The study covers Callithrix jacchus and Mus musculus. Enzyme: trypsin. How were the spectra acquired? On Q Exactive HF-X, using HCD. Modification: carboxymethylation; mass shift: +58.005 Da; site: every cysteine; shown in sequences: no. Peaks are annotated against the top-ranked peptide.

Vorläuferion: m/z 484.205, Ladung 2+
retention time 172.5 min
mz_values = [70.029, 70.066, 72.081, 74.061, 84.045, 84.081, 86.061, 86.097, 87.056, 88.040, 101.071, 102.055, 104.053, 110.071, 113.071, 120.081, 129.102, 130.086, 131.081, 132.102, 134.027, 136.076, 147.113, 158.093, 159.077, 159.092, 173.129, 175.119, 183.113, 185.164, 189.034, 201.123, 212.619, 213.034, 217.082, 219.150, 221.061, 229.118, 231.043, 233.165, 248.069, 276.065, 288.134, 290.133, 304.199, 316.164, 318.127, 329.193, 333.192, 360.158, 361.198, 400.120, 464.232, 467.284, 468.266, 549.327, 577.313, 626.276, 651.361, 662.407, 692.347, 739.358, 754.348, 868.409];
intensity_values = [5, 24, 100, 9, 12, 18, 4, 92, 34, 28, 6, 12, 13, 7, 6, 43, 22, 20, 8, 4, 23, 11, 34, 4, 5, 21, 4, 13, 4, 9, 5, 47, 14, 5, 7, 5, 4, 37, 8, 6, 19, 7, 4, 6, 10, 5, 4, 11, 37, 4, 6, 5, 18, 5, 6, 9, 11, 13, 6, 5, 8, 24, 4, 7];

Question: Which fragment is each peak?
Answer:
  147.113 y1 +K
  333.192 y2 +W
  464.232 y3 +M
  577.313 y4 +L
  692.347 y5 +D
  276.065 b2 +NC
  129.102 y1-H2O
  130.086 y1-NH3
  316.164 y2-NH3
  87.056 a1
  248.069 a2
  360.158 DLM internal
  84.081 immonium K-NH3
  86.097 immonium L/I
  88.040 immonium D
  104.053 immonium M
  159.092 immonium W

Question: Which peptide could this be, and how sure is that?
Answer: NCDLMWK, almost certain, 99%

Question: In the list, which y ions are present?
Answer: y1, y2, y3, y4 and y5.

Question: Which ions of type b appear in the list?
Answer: b2.

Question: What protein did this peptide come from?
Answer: Dihydropteridine reductase (QDPR, F7HUM6, Callithrix jacchus), residues 107 to 113.